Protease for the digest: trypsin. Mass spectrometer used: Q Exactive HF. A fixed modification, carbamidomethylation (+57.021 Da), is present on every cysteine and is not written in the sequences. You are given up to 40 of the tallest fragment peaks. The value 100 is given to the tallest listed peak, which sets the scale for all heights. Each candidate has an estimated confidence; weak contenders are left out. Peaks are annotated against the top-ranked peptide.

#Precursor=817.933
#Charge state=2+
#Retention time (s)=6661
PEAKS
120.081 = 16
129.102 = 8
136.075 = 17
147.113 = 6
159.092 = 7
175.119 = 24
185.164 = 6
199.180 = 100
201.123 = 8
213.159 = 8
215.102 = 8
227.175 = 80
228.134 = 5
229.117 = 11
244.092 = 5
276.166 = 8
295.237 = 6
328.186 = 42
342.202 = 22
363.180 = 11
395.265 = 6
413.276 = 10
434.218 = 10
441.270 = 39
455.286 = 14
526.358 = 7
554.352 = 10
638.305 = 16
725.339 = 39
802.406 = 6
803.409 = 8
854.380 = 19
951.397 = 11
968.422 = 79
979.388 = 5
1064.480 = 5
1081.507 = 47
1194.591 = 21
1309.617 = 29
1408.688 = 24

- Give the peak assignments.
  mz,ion
175.119,y1
363.180,y3
434.218,y4
638.305,y6
725.339,y7
854.380,y8
968.422,y9
1081.507,y10
1194.591,y11
1309.617,y12
1408.688,y13
227.175,b2
441.270,b4
554.352,b5
951.397,y9-NH3
1064.480,y10-NH3
199.180,a2
413.276,a4
526.358,a5
185.164,internal-IV-CO
201.123,internal-DL-CO
213.159,internal-IV
215.102,internal-VD
228.134,internal-IN
229.117,internal-DL
244.092,internal-NE
328.186,internal-IVD
342.202,internal-DLI
120.081,imm. F

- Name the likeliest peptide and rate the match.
  1. LIVDLINESGFAGMR | very strong, 99%